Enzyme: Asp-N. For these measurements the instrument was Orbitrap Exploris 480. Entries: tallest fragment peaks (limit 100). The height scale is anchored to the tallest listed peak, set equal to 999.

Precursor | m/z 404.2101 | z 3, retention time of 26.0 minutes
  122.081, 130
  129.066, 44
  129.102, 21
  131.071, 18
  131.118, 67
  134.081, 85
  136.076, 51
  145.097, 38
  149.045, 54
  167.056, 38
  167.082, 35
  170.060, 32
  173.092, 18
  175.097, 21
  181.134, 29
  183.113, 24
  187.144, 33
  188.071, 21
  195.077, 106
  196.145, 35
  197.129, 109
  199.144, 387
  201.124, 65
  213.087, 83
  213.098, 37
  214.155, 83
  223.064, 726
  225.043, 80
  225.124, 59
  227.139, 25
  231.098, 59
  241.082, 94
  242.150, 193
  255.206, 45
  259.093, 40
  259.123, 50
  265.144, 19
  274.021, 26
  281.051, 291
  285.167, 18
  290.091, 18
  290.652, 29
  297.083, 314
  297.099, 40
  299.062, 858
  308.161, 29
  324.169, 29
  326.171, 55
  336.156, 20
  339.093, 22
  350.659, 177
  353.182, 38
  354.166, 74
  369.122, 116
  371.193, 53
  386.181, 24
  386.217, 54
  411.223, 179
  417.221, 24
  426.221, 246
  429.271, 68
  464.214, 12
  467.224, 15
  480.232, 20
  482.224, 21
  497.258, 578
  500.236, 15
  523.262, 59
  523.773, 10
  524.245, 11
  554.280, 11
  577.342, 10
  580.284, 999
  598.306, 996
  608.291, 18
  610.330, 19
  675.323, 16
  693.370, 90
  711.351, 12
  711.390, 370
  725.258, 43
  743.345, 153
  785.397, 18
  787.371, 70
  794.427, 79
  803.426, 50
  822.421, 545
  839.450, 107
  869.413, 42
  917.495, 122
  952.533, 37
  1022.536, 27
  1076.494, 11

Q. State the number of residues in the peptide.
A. Number of residues: 11.

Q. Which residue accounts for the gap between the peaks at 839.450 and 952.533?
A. The gap comes to 113.083. The residue that fits is leucine or isoleucine (L/I), residue mass 113.084.

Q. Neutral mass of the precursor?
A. It is 1209.608 Da, since (m/z − 1.00728) × 3 gives that value.

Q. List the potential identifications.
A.
1. EELQITAGRHG 99%

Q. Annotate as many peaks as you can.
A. 598.306: y6 | 497.258: y5 | 822.421: y8-NH3 | 711.390: y7 | 426.221: y4 | 242.150: int LQ | 411.223: y8-H2O^2 | 839.450: y8 | 241.082: b2-H2O | 214.155: int LQ-CO | 354.166: b3-H2O | 231.098: a2 | 386.217: int TAGR | 371.193: int ELQ | 129.066: int AG | 259.093: b2 | 353.182: int ELQ-H2O | 145.097: int TA-CO | 213.098: y2 | 952.533: y9 | 290.652: y6-H2O^2 | 482.224: b4-H2O | 480.232: y5-NH3 | 173.092: int TA | 285.167: int AGR | 500.236: b4

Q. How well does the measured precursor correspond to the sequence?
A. With a calculated m/z of 404.2107, the error comes to -1.4 ppm.

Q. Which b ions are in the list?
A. b2 and b4.